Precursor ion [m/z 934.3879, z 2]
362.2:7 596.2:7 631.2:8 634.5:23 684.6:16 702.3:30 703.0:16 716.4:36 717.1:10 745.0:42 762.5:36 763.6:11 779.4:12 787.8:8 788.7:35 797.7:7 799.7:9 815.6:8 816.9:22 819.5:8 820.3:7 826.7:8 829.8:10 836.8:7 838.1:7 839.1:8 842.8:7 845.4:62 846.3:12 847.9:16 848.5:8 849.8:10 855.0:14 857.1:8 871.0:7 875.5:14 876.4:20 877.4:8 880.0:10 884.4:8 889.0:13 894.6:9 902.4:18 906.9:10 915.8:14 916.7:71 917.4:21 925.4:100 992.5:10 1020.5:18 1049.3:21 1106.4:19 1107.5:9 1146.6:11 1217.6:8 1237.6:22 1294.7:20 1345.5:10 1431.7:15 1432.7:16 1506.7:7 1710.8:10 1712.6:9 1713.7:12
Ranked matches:
- (tmtpro)-GSGQQGGGSGC(cam)GHGSGGC(cam) (very strong)
Modifications: a TMTpro tag on the N-terminus, carbamidomethylation on C11 and carbamidomethylation on C18
Elemental formula: C63[13C]7H111N25[15N]2O29S2
Precursor error: -2.4 ppm
Matched intensity: 56%
Bond coverage: 12 of 17
Peptide ends: one end was not made by the enzyme
Stretches of unproven order: S2-Q4, G8-S9, G10-C11, G14-S15
Interpreted peaks:
925.4: p-H2O++
845.4: b17++
745.0: b14++ or y17-H2O++
762.5: b5
716.4: b13++
788.7: b15++
634.5: b4
1237.6: b11
816.9: b16++
1049.3: y12
917.4: y10-H2O
1294.7: b12
876.4: b7
1106.4: y13
1020.5: b9
1432.7: b13 iso1
1431.7: b13
763.6: b5 iso1
1345.5: y15-NH3
992.5: y11
1107.5: y13 iso1
877.4: b7 iso1
631.2: y7
819.5: b6
1506.7: y17

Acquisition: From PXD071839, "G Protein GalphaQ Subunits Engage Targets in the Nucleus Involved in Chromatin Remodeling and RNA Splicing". Species of origin: Homo sapiens. Biotin labeling (500 µM, 1 h), streptavidin pulldown, on-bead trypsin digestion, TMT10plex labeling, high-pH reversed-phase fractionation into 8 fractions; nano-LC C18 on Orbitrap Fusion with multinotch SPS-MS3; Proteome Discoverer 2.4. The sample: strain: HEK293A; material: cells; extract: streptavidin pulldown of biotinylated proteins; multiplexed conditions: Galphaq(Q209L)-TurboID, Galphaq(wild type)-TurboID, TurboID-CaaX control. Protein cleavage by trypsin. The instrument in this experiment was Orbitrap Fusion; ions were fragmented by CID. Expect fragment mass errors of up to 0.5 m/z.